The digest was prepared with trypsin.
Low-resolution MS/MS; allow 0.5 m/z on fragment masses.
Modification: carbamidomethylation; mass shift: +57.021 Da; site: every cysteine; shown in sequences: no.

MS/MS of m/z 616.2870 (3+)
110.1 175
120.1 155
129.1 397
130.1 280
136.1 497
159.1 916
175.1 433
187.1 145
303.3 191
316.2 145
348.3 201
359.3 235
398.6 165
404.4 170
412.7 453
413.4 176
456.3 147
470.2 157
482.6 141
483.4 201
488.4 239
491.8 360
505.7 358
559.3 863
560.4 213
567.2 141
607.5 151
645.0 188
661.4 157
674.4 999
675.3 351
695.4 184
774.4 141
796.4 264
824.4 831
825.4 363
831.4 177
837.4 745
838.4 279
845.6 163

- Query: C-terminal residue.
  R = arginine.

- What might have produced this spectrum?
  ASHRDQEWYDAEIAR (99%)

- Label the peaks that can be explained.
  175.1: y1
359.3: y3
488.4: y4
559.3: y5
674.4: y6
837.4: y7
567.2: b5
695.4: b6
348.3: b6^2
824.4: b7
412.7: b7^2
505.7: b8^2
645.0: b10^2
470.2: y4-H2O
110.1: imm(H)
136.1: imm(Y)
560.4: y5 iso1
675.3: y6 iso1
825.4: b7 iso1
838.4: y7 iso1

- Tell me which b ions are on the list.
  b5, b6, b7, b8 and b10.